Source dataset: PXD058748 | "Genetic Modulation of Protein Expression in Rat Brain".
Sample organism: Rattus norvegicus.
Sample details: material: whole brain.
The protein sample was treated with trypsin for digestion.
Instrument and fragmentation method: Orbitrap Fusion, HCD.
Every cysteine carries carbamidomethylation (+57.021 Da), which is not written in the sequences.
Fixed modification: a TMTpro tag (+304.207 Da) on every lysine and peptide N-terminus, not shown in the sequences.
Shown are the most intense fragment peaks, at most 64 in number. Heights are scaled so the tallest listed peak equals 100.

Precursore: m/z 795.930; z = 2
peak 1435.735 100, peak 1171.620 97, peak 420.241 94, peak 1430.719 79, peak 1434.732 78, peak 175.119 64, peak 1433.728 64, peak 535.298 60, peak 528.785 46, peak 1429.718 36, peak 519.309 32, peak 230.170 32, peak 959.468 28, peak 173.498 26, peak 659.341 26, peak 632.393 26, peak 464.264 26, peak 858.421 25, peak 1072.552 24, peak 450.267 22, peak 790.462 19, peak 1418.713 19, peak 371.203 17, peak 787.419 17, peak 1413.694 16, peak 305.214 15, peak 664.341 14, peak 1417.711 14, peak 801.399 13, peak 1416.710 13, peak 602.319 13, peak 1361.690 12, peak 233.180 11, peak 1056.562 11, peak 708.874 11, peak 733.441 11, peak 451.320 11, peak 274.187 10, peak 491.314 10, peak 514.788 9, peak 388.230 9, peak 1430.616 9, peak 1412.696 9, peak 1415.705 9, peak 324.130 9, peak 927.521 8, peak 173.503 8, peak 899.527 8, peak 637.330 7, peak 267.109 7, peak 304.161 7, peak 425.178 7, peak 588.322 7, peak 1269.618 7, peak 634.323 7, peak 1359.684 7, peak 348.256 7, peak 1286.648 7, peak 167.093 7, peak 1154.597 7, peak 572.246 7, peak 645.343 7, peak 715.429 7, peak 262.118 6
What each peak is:
| m/z | ion |
|---|---|
| 175.119 | y1+ |
| 274.187 | y2+ |
| 388.230 | y3+ |
| 535.298 | y4+ |
| 664.341 | y5+ |
| 801.399 | y6+ |
| 858.421 | y7+ |
| 959.468 | y8+ |
| 1072.552 | y9+ |
| 1171.620 | y10+ |
| 420.241 | b1+ |
| 519.309 | b2+ |
| 632.393 | b3+ |
| 733.441 | b4+ |
| 790.462 | b5+ |
| 927.521 | b6+ |
| 464.264 | b6++ |
| 1056.562 | b7+ |
| 528.785 | b7++ |
| 602.319 | b8++ |
| 659.341 | b9++ |
| 708.874 | b10++ |
| 371.203 | y3-NH3+ |
| 1154.597 | y10-NH3+ |
| 715.429 | b4-H2O+ |
| 491.314 | a2+ |
| 899.527 | a6+ |
| 787.419 | parent-NH3++ |
| 262.118 | internal FN |
| 267.109 | internal HE |
| 324.130 | internal GHE |
| 425.178 | internal TGHE |
| 305.214 | cleaved tag |
Ranking:
1. DVLTGHEFNVR (confidence 99%)
Modified residues: only the fixed ones; Chemical formula: C64[13C]7H112N18[15N]2O21; Calculated mass: 1589.8486 Da; Cleavages seen: 10 of 10; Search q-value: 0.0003; Precursor neutral mass: 1589.845 Da; Residues the ladder does not order: none